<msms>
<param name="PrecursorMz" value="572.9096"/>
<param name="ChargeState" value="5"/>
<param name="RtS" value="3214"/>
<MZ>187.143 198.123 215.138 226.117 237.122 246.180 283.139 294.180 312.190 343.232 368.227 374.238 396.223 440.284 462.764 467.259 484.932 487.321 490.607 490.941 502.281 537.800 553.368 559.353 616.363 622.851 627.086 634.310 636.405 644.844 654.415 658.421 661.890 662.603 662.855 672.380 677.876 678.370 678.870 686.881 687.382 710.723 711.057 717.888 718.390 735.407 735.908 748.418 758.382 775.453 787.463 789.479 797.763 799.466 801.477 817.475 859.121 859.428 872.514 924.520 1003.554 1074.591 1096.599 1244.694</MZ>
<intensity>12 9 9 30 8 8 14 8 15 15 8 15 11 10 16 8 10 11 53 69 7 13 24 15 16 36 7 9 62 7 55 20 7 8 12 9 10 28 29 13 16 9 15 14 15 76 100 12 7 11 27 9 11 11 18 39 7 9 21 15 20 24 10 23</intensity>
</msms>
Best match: LTAANM(+15.99)LDAKEHGAVILTAHEVTGLIR
Confidence: 0.90
Error: -5.6 ppm; Explained intensity: 16%; Bond coverage: 12 of 26; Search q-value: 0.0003; Precursor neutral mass: 2859.512 Da; Residues whose order the peaks leave open: L1-T2, A4-M6, A9-H12, G13-V15, T18-A19, T23-R27
Assigned peaks: [(187.143, "a2"), (215.138, "b2"), (462.764, "y8^2"), (559.353, "y5"), (658.421, "y6"), (661.890, "y12^2"), (672.380, "y19^3"), (710.723, "y20^3"), (711.057, "y20^3+i"), (748.418, "y21^3"), (775.453, "y15^2"), (787.463, "y7"), (859.121, "y24^3"), (924.520, "y8"), (1096.599, "y10")]

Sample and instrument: The protease here was trypsin. Peptides were fragmented with HCD and the spectra were recorded on Orbitrap Fusion Lumos.